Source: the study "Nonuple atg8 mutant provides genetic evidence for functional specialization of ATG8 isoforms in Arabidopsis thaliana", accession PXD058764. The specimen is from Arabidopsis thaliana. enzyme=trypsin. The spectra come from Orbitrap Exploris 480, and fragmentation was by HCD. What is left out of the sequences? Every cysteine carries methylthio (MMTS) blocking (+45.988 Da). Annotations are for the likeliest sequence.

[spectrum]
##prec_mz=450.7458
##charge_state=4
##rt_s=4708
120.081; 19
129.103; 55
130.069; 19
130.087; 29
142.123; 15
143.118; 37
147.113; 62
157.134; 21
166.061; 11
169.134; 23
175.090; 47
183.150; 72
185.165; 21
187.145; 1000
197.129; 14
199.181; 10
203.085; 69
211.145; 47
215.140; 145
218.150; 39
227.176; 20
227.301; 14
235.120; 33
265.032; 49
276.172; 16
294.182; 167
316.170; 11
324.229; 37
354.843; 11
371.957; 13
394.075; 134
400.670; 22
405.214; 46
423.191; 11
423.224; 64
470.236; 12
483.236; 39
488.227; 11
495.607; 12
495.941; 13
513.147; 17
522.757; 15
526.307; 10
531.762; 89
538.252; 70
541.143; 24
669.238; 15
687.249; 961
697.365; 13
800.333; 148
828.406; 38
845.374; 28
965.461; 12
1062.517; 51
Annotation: 129.103: y1-H2O, 130.087: y1-NH3, 147.113: y1, 175.090: a2, 203.085: b2, 218.150: y2, 316.170: b3, 354.843: y9^3+, 371.957: y13^4+, 470.236: y4, 483.236: y8^2+, 495.607: y13^3+, 495.941: y13^3+ M+1, 522.757: y9-H2O^2+, 526.307: b5, 531.762: y9^2+, 697.365: y6, 828.406: y7, 965.461: y8, 1062.517: y9
Candidates:
1) MAIPLLVPHMNLHDAK - probable
Calculated monoisotopic mass: 1798.9586 Da; Explained intensity: 16%; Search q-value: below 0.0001